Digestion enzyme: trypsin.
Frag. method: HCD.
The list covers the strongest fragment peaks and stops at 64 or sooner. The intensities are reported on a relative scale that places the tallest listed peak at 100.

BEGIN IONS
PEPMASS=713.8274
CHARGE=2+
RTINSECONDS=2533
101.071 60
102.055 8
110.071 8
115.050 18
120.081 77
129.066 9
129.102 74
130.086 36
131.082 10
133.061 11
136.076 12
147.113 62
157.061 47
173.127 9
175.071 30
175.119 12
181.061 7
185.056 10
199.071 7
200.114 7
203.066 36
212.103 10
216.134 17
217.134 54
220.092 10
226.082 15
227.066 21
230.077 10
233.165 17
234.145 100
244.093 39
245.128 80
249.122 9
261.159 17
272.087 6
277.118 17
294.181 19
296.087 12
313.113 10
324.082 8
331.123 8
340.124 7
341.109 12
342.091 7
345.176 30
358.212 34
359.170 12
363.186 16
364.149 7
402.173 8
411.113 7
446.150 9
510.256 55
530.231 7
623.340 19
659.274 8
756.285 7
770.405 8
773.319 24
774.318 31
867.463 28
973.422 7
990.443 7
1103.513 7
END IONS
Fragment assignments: y2 at 234.145, imm. F at 120.081, y1-H2O at 129.102, y1 at 147.113, imm. Q at 101.071, y4 at 510.256, b2 at 203.066, y1-NH3 at 130.086, int. PFI at 358.212, a2 at 175.071, y3-H2O at 345.176, y7 at 867.463, y5 at 623.340, y2-H2O at 216.134, y3 at 363.186, int. NPF at 359.170, b2-H2O at 185.056, b3-H2O at 313.113, b4 at 446.150, y6 at 770.405, b3 at 331.123, imm. E at 102.055, int. FES at 364.149
Best candidate: SDQDNPFIFESK (firm)
Modifications: none; Molecular formula: C63H91N15O23; Calculated mass: 1425.6412 Da; Mass error: -0.7 ppm; Share of listed intensity explained: 54%; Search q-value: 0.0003; Measured neutral mass: 1425.640 Da; Residues the ladder does not order: S1-D2